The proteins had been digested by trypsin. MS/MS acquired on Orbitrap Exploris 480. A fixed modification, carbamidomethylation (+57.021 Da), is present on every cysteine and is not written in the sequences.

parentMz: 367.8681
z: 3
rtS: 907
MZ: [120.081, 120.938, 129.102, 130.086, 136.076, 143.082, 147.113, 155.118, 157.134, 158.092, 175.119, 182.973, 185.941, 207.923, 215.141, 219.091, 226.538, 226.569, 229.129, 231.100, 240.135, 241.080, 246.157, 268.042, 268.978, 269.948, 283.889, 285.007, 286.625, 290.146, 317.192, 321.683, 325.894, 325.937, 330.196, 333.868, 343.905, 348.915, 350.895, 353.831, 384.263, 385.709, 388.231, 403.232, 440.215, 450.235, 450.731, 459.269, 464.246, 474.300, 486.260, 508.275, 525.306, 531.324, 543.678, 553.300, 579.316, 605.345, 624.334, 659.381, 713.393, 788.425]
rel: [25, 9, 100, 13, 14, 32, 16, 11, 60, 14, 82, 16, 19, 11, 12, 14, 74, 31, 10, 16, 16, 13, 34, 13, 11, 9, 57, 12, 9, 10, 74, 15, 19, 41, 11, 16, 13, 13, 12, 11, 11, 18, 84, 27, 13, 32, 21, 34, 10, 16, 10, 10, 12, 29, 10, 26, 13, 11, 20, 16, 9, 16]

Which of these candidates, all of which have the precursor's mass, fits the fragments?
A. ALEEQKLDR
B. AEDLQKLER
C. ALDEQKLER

ALEEQKLDR, choice A. A count of matched b and y ions gives 8 for A, 2 for B and 2 for C.

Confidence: high
Matched peaks:
y1+: 175.119
a2+: 157.134
y7-H2O++: 450.235
y4+: 531.324
y3+: 403.232
y6-H2O++: 385.709
y6+: 788.425
y5+: 659.381
y5-NH3++: 321.683
y1-NH3+: 158.092
y5++: 330.196
b8++: 464.246
y2+: 290.146